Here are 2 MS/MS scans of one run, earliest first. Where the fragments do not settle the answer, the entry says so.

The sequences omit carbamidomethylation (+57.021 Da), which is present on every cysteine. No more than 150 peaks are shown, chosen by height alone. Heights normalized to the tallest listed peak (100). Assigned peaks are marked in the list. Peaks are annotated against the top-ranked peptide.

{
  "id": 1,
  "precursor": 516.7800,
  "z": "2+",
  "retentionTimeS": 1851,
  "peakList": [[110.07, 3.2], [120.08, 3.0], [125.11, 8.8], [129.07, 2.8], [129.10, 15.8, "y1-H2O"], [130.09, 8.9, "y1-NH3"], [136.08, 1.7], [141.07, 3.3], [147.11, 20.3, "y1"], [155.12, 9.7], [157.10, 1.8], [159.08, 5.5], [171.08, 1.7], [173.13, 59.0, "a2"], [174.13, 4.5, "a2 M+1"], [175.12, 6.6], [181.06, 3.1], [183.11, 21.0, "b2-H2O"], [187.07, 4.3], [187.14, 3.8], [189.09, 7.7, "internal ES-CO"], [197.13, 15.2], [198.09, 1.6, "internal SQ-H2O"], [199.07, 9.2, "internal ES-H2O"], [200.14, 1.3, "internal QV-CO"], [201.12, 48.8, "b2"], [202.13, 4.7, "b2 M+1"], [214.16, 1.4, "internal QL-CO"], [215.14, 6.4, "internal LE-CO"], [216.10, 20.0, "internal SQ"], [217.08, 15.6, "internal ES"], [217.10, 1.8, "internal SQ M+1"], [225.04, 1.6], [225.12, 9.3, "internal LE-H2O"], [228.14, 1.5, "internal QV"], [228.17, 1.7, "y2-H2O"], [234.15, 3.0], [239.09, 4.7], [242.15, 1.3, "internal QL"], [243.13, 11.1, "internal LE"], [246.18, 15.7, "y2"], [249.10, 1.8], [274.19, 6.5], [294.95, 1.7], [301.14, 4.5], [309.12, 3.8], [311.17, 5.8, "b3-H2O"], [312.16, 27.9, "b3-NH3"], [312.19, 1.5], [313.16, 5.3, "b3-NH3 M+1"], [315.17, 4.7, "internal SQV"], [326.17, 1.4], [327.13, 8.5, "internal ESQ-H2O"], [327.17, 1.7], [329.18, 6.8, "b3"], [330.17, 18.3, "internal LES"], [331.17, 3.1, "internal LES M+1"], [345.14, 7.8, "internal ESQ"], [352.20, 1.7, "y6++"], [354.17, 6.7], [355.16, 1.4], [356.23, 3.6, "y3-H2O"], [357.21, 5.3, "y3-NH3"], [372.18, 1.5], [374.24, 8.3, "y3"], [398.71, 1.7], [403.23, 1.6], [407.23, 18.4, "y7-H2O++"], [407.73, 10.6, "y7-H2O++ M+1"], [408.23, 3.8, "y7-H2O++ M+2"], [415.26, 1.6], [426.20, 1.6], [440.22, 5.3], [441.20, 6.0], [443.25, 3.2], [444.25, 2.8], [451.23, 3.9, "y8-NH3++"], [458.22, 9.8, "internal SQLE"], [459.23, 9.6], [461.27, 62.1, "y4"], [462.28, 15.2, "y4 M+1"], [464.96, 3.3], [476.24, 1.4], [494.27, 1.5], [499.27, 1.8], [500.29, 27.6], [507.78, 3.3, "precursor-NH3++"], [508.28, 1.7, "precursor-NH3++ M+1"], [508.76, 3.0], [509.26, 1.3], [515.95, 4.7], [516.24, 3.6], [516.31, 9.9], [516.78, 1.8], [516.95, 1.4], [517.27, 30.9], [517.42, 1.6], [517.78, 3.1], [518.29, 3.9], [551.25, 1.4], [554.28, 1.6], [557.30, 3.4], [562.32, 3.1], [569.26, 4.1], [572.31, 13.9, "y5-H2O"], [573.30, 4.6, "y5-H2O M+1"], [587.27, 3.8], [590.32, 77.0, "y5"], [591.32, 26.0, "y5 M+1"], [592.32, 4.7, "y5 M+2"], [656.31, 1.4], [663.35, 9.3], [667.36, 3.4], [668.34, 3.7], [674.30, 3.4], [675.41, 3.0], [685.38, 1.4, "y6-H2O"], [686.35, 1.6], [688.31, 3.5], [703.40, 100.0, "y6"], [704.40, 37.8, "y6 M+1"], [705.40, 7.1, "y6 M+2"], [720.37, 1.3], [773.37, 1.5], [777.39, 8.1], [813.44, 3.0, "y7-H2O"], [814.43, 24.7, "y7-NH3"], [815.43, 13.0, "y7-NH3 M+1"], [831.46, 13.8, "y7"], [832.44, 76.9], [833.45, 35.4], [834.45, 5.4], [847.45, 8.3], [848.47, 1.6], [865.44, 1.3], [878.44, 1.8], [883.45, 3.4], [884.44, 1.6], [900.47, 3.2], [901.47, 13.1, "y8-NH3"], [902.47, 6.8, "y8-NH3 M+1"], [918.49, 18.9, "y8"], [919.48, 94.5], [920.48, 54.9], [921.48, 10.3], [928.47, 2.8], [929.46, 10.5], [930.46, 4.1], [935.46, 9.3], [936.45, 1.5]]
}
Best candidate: LSQLESQVK via the M+1 peak
Estimated probability: 0.80
Other possibilities: LSQ[Deamidated]LESQVK, probability 0.10
The 1 Da shift has two readings: isotope or deamidation.
Source protein: Cyclic nucleotide-gated channel alpha-3 (CNGA3, Q16281)
Organism: Homo sapiens
Observed mass: 1031.545 Da (M+1 peak)

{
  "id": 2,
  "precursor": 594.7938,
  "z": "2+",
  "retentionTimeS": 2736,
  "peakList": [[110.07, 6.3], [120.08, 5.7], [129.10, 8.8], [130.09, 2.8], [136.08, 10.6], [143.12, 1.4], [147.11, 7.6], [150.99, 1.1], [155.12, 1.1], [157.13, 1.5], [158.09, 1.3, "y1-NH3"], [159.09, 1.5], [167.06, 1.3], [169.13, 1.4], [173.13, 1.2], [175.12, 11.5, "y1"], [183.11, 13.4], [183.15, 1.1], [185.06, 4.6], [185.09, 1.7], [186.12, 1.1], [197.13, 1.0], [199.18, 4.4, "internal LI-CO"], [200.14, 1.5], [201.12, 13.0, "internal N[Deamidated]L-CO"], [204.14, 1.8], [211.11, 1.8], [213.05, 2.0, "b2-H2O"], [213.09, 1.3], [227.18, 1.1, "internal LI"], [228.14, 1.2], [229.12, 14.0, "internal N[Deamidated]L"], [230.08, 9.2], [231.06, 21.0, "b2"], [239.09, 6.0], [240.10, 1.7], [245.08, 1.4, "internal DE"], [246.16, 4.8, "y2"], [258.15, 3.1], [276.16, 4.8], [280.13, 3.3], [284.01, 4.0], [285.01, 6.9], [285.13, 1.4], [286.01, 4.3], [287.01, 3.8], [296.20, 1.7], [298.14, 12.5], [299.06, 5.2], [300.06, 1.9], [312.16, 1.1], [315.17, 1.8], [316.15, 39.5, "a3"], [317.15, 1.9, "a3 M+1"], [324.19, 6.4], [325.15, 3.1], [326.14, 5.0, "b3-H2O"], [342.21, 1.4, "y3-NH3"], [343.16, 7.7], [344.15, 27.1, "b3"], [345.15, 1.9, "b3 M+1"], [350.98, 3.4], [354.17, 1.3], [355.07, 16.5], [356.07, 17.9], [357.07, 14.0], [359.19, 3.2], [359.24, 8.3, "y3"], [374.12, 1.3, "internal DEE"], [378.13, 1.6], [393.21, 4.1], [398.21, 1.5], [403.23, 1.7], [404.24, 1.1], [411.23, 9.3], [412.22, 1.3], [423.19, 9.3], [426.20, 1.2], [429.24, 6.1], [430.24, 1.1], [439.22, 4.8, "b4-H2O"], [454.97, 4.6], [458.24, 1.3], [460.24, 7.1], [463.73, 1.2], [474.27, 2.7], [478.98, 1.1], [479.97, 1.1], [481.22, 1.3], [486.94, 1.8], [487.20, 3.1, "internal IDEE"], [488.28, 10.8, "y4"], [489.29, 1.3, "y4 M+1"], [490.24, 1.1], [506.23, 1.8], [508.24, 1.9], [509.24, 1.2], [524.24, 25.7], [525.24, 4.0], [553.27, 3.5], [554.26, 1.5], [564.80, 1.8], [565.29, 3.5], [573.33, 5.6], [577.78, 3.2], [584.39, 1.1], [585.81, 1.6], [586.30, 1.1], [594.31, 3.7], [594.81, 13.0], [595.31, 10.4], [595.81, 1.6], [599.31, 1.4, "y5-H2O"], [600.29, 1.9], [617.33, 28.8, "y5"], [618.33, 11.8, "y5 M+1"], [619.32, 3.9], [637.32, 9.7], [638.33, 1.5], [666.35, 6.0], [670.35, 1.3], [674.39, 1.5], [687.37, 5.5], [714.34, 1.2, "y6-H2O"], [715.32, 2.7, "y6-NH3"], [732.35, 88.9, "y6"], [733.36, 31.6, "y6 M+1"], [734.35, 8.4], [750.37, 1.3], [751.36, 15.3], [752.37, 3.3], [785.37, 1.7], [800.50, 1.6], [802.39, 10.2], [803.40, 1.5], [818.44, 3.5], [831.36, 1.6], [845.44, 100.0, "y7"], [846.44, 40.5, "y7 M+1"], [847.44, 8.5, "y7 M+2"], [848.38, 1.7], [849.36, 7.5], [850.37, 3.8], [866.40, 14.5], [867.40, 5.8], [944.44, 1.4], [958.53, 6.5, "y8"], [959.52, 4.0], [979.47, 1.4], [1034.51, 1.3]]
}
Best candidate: DN[Deamidated]LIDEELAR
Estimated probability: 0.99
Modified residues: deamidation on N2
Share of listed intensity explained: 50%
Source protein: Cyclic nucleotide-gated channel alpha-3 (CNGA3, Q16281)
Organism: Homo sapiens
Observed mass: 1187.573 Da
Residues the ladder does not order: D1-N2

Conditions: Source organism: Homo sapiens. The sample was digested using trypsin. The method of fragmentation was HCD.